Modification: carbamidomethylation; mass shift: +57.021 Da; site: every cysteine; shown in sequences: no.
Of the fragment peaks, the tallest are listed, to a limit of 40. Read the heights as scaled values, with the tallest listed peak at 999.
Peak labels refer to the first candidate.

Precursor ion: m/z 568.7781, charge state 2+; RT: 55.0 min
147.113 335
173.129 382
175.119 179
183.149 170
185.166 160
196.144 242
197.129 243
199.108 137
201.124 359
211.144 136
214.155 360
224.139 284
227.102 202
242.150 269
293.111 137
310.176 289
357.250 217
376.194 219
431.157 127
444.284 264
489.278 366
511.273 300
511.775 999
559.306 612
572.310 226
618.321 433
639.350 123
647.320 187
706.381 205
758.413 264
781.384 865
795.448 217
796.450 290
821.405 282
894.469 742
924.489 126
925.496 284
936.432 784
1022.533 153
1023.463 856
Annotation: y1 (147.113), y3 (357.250), y4 (444.284), y5 (559.306), y6 (706.381), y7 (821.405), y8 (936.432), y9 (1023.463), b2 (201.124), a2 (173.129)
Plausible peptides:
- LSDDFDSPIK, probability 0.99
Elemental formula: C50H77N11O19 | Calculated monoisotopic mass: 1135.5397 Da | Mass error: +1.7 ppm | Backbone bonds with an ion: 8 of 9 | From protein: Remodeling and spacing factor 1 (RSF1, A0AAA9T3P5) | Species: Bos taurus | Neutral mass: 1135.542 Da

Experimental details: Material from Bos taurus was analysed. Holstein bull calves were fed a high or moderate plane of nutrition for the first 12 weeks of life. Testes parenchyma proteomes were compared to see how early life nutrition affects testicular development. The sample: material: testes parenchyma. Proteins were cut into peptides with trypsin. Spectra from Q Exactive, fragmentation method HCD.